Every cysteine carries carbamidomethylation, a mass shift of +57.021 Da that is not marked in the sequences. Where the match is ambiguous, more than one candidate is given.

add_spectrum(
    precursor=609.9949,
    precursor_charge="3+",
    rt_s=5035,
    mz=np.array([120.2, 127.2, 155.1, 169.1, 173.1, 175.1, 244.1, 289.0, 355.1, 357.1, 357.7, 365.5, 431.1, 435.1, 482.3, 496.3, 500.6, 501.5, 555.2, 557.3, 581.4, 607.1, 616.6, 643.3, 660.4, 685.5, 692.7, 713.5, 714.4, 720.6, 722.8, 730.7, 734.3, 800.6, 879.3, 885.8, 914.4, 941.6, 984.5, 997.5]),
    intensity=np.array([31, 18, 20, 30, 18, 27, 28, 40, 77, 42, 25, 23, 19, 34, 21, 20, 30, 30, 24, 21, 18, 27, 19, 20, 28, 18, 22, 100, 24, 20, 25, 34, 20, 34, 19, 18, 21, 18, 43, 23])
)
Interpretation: GDAVSIDGEALSPATLLAK, 0.99
Explained intensity: 33% | Bonds covered: 9 of 18 | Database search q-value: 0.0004
Ion assignments:
155.1 b2-18
173.1 b2
244.1 b3
557.3 y11^2
607.1 b13^2
616.6 y6
643.3 y13^2
692.7 b15^2
713.5 y7
714.4 y7 13C
800.6 y8
984.5 y10

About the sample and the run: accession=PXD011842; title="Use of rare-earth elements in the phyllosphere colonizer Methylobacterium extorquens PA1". The origin of the sample is Methylorubrum extorquens PA1. Sample conditions: strain: PA1; material: bacterial cells. Proteolysis: trypsin. Spectra were acquired by HCD fragmentation; the instrument was Orbitrap Fusion. Fragments were measured at unit resolution, so match them within 0.5 m/z.